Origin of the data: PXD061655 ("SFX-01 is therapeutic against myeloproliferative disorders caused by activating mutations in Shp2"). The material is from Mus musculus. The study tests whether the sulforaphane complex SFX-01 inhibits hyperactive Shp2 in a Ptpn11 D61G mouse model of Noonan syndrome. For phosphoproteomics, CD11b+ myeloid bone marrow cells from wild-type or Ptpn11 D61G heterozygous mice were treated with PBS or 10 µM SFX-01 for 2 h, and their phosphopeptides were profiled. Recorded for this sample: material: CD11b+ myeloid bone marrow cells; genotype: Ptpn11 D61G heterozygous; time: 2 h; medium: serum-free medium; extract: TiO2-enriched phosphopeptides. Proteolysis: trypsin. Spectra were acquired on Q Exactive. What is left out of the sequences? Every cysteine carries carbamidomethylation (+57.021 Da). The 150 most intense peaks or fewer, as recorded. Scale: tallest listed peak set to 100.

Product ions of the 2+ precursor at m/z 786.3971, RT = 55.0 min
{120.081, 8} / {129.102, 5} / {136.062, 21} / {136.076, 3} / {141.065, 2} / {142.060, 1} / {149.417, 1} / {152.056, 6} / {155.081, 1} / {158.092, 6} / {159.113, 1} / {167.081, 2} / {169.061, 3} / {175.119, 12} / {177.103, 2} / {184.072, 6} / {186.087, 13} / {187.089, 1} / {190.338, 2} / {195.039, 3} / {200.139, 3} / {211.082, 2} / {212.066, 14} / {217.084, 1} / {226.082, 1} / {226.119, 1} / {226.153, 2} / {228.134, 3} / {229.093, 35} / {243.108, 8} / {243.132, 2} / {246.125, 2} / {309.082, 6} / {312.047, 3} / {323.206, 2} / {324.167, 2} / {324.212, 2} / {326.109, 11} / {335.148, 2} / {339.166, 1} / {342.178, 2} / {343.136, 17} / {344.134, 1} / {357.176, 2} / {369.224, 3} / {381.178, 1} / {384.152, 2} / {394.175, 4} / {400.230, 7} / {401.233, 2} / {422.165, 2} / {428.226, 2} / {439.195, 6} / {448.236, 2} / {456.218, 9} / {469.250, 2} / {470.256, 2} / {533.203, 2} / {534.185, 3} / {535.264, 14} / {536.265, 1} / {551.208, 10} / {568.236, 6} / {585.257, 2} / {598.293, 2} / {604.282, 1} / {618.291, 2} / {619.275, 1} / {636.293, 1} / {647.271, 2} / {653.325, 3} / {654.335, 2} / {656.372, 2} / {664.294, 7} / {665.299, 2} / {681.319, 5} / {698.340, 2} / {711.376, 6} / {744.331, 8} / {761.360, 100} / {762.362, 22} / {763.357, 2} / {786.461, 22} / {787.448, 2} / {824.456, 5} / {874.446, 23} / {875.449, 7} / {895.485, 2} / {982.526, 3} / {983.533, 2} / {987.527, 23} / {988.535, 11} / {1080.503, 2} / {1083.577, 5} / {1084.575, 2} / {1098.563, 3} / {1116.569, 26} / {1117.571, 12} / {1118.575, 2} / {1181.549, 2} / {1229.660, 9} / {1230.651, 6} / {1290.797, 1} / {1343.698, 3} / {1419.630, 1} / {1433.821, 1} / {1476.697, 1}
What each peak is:
175.119 → y1 +R
335.148 → y2 +C
448.236 → y3 +L
535.264 → y4 +S
761.360 → y6 +PE
381.178 → y6²⁺
874.446 → y7 +I
987.527 → y8 +L
1116.569 → y9 +E
1229.660 → y10 +L
1343.698 → y11 +N
229.093 → b2 +NN
343.136 → b3 +N
456.218 → b4 +L
585.257 → b5 +E
698.340 → b6 +L
158.092 → y1-NH3
647.271 → y5-NH3
744.331 → y6-NH3
1098.563 → y9-H2O
211.082 → b2-H2O
212.066 → b2-NH3
326.109 → b3-NH3
439.195 → b4-NH3
568.236 → b5-NH3
681.319 → b6-NH3
428.226 → a4
200.139 → int. NL-CO
228.134 → int. NL
243.132 → int. LE
339.166 → int. NLE-H2O
342.178 → int. NNL
357.176 → int. NLE
536.265 → y4 iso1
762.362 → y6 iso1
875.449 → y7 iso1
988.535 → y8 iso1
1117.571 → y9 iso1
1118.575 → y9 iso2
Sequence: NNNLELIPESLCR (almost certain)
Mods: only the fixed ones
Chemical formula: C65H110N20O23S
Mass error: +1.5 ppm
Explained intensity: 64%
Bonds covered: 10 of 12
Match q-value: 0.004
Source protein: Protein flightless-1 homolog (Flii, Q9JJ28)
Species: Mus musculus
Observed mass: 1570.780 Da
Specificity: one end was not made by the enzyme